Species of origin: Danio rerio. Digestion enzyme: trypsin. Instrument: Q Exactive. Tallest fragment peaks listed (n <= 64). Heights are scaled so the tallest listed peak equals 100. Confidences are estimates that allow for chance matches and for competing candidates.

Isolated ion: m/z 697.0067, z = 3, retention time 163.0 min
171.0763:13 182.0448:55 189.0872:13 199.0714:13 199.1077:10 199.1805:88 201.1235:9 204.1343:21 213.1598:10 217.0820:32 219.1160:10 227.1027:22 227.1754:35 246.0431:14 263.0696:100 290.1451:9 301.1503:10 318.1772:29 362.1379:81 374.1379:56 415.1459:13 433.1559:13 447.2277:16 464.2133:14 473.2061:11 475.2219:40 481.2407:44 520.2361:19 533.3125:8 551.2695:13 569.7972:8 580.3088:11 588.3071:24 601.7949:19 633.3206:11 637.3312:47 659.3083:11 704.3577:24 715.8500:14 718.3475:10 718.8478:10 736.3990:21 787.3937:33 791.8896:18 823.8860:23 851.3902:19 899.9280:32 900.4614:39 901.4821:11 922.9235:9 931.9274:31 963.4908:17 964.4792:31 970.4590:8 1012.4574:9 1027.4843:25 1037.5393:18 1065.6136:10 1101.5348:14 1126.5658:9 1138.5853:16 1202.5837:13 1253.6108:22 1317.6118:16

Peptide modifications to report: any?
Yes, as follows: oxidation on M12.

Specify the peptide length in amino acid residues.
The peptide is 18 residues long.

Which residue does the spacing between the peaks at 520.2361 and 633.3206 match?
The interval measures 113.0845 and matches leucine or isoleucine (L/I), residue mass 113.0841.

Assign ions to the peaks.
a2 (199.1805), b2 (227.1754), y2 (290.1451), int. SESE (433.1559), y4 (520.2361), y9++ (551.2695), y10-CH4SO++ (569.7972), y10++ (601.7949), y5 (633.3206), y11++ (659.3083), y6 (704.3577), y12++ (715.8500), y7-CH4SO (787.3937), y14-CH4SO++ (791.8896), y14++ (823.8860), y7 (851.3902), y16-CH4SO++ (899.9280), y16-H2O++ (922.9235), y16++ (931.9274), y8 (964.4792), y9-CH4SO (1037.5393), y9 (1101.5348), y10-CH4SO (1138.5853), y10 (1202.5837), y11-CH4SO (1253.6108), y11 (1317.6118)

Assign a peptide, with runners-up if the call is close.
ILSESEIDTHLM[Oxidation]ALTERD
Estimated probability: 99%

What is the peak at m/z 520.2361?
At m/z 520.2361 the ion is y4, which denotes the last 4 residues (TERD), charge 1+.

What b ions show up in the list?
b2.

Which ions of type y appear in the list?
y2, y4, y5, y6, y7, y8, y9, y10, y11, y12, y14 and y16.